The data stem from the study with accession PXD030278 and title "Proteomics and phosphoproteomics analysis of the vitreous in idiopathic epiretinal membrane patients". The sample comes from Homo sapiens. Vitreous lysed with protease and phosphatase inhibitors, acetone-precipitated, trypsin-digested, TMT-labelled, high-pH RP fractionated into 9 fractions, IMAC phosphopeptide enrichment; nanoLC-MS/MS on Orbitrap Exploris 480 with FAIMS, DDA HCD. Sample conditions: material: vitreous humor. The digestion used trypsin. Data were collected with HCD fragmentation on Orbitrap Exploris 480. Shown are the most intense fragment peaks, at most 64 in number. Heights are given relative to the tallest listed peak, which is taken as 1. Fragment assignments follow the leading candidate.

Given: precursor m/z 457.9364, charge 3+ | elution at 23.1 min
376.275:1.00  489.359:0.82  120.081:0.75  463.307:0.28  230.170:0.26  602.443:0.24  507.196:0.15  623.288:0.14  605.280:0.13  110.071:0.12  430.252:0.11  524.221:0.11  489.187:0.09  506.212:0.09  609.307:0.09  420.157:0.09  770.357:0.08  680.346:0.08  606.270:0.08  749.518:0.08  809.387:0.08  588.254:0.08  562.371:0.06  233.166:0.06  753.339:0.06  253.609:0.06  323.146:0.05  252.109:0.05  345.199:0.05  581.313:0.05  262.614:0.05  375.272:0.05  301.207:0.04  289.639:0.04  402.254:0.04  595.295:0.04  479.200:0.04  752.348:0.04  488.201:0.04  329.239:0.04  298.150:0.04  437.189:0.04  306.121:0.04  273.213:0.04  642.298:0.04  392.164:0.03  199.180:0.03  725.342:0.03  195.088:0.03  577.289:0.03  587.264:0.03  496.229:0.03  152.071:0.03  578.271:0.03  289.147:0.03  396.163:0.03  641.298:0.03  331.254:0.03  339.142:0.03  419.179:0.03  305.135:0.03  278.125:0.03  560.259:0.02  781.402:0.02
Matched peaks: 376.275 -> y1, 489.359 -> y2, 602.443 -> y3, 749.518 -> y4, 323.146 -> b3, 437.189 -> b4, 524.221 -> b5, 262.614 -> b5++, 623.288 -> b6, 770.357 -> b7, 305.135 -> b3-H2O, 306.121 -> b3-NH3, 419.179 -> b4-H2O, 506.212 -> b5-H2O, 507.196 -> b5-NH3, 253.609 -> b5-H2O++, 605.280 -> b6-H2O, 752.348 -> b7-H2O, 496.229 -> a5, 595.295 -> a6, 195.088 -> int(GH), 252.109 -> int(HN), 339.142 -> int(HNS), 396.163 -> int(GHNS), 110.071 -> imm H, 120.081 -> imm F, 230.170 -> intact tag
Candidate sequences:
* QGHNSVFLIK[TMT6plex]: 99%
Formula: C60[13C]4H103N16[15N]O16
Monoisotopic mass: 1370.7873 Da
Precursor mass error: +0.0 ppm
Cleavages seen: 7 of 9
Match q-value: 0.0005
Protein's organism: Homo sapiens
Neutral mass: 1370.787 Da
Stretches of unproven order: Q1-H3